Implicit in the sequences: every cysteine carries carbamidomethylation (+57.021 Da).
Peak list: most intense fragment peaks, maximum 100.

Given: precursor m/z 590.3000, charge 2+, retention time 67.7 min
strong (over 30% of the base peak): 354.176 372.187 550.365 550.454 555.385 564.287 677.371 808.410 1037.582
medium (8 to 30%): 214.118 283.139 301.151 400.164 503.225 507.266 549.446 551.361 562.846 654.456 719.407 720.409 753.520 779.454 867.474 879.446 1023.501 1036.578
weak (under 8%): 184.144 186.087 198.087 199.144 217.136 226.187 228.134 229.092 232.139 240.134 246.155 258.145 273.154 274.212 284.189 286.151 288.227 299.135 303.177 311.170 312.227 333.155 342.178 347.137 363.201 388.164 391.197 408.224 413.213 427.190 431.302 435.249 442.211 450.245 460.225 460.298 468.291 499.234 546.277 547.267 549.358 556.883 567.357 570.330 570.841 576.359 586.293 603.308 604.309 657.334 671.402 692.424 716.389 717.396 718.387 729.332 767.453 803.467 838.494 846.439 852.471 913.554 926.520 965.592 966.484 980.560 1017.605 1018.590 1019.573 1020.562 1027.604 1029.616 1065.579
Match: [+43.0058]-LGSAMIGGFAGR
Match confidence: near certain, 99%
Runners-up: -
PTMs: carbamylation on the N-terminus
Molecular formula: C50H82N16O15S
Calculated monoisotopic mass: 1178.5866 Da
Protein match: Myelin expression factor 2 (MYEF2, Q9P2K5)
Observed mass: 1178.585 Da
Explained peaks: b2 (214.118), IGG internal (228.134), y2 (232.139), a3 (273.154), b3-H2O (283.139), y3-NH3 (286.151), b3 (301.151), y3 (303.177), GGFA internal (333.155), GSAM internal (347.137), b4-H2O (354.176), b4 (372.187), y4 (450.245), b5 (503.225), y5 (507.266), y6 (564.287), y7 (677.371), y8 (808.410), y9 (879.446), y10 (966.484), y11 (1023.501)

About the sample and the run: Sample origin: Homo sapiens. Sample details: strain: BT-474; material: cultured breast cancer cells; extract: full proteome, hydrophilic strong anion exchange fractionation; fraction: 2. The digest was prepared with trypsin. Fragment ions were generated by HCD.